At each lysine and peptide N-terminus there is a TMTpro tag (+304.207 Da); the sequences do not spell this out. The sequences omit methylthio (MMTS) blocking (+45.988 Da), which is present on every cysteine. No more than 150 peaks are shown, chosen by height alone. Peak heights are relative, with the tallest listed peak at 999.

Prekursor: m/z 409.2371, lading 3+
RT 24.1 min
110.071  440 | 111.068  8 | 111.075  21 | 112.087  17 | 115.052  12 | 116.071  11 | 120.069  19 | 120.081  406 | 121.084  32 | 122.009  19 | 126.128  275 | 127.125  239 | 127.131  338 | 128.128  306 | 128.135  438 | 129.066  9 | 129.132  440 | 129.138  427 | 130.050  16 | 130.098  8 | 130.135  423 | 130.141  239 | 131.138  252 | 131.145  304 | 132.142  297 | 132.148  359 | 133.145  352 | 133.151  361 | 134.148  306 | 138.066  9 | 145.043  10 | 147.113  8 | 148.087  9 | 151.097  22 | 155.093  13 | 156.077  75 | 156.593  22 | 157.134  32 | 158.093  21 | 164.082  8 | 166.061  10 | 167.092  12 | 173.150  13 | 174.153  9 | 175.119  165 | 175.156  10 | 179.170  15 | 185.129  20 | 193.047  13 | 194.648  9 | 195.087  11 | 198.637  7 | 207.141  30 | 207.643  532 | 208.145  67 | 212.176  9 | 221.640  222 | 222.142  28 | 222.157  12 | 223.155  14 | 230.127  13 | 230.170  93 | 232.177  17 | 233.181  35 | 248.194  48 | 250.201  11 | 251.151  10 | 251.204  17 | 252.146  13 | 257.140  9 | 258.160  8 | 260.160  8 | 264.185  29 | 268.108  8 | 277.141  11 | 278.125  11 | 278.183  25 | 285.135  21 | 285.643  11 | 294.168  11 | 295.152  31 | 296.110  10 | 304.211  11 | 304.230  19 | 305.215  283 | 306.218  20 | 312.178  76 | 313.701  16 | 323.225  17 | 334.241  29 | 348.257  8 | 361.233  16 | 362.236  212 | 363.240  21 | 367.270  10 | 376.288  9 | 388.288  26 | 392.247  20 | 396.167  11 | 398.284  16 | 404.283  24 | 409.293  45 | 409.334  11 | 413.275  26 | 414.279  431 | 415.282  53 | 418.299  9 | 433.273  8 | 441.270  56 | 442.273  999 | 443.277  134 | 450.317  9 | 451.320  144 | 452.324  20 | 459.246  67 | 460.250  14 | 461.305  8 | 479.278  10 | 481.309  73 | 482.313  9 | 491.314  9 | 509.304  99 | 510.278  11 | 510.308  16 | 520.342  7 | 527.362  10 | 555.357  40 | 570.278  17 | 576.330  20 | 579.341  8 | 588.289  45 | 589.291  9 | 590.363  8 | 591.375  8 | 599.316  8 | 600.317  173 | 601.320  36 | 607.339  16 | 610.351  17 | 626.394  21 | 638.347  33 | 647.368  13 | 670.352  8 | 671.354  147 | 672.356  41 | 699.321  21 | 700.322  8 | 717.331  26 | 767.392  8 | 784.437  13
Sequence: HLAVYYR (leaning)
Measured neutral mass: 1224.689 Da
Peak assignments: 175.12 is y_1 +R | 600.32 is y_4 +VYY | 671.35 is y_5 +A | 784.44 is y_6 +L | 442.27 is b_1 +H | 221.64 is b_1++ | 555.36 is b_2 +L | 278.18 is b_2++ | 626.39 is b_3 +A | 313.70 is b_3++ | 158.09 is y_1-NH3 | 414.28 is a_1 | 527.36 is a_2 | 157.13 is int LA-CO | 185.13 is int LA | 110.07 is immonium H | 112.09 is immonium R-NH3 | 305.22 is whole tag | 126.13 is reporter ion | 127.13 is reporter ion | 127.13 is reporter ion | 128.13 is reporter ion | 128.14 is reporter ion | 129.13 is reporter ion | 129.14 is reporter ion | 130.14 is reporter ion | 130.14 is reporter ion | 131.14 is reporter ion | 131.15 is reporter ion | 132.14 is reporter ion | 132.15 is reporter ion | 133.15 is reporter ion | 133.15 is reporter ion | 134.15 is reporter ion | 111.08 is immonium H M+1 | 222.14 is b_1++ M+1 | 306.22 is whole tag M+1 | 415.28 is a_1 M+1 | 443.28 is b_1 M+1 | 601.32 is y_4 M+1 | 672.36 is y_5 M+1

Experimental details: The sample analysed here came from Homo sapiens. Sample conditions: strain: LNCaP; material: nuclear lysate. Protease for the digest: trypsin. Tandem mass spectra were obtained on Orbitrap Exploris 480 by means of HCD fragmentation.